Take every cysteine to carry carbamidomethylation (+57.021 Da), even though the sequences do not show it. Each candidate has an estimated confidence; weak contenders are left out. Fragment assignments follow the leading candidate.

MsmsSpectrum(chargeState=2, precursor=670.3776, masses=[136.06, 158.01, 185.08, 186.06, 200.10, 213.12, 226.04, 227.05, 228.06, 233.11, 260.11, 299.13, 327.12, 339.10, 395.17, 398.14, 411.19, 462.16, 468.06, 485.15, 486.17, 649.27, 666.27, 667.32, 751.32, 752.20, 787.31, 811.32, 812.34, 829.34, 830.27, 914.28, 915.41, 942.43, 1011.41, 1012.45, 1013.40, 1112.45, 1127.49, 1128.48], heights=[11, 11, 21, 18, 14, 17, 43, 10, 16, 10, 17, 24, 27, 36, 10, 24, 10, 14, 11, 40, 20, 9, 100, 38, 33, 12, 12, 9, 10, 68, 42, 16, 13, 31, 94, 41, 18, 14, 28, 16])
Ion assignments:
* 411.19 = y3 +HVR
* 666.27 = y6 +PGT
* 829.34 = y7 +Y
* 942.43 = y8 +L
* 1127.49 = y10 +NA
* 213.12 = b2 +VI
* 327.12 = b3 +N
* 398.14 = b4 +A
* 158.01 = y1-NH3
* 649.27 = y6-NH3
* 812.34 = y7-NH3
* 185.08 = a2
* 299.13 = a3
* 811.32 = b8-NH3 or y7-H2O
* 136.06 = immonium Y
* 667.32 = y6 iso1
* 830.27 = y7 iso1
* 1128.48 = y10 iso1
Hits:
1. VINALYPGTHVR	0.99
Elemental formula: C61H98N18O16
Precursor error: -0.1 ppm
Explained intensity: 49%
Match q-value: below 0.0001
Protein match: SH3, type 3 (Tery_4656, Q10VU9)
Protein's organism: Trichodesmium erythraeum
Precursor neutral mass: 1338.741 Da
Residues whose order the peaks leave open: V1-I2, P7-T9, H10-R12

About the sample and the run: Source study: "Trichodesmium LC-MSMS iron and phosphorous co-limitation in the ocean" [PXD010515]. The sample is from Trichodesmium erythraeum IMS101. Proteins extracted, embedded in polyacrylamide tube gel, reduced, alkylated, trypsin digested, peptides extracted; label-free LC-MS/MS on Orbitrap Fusion. The digestion used trypsin. The spectra were recorded on Orbitrap Fusion. The fragment scans are low resolution (about ±0.5 m/z).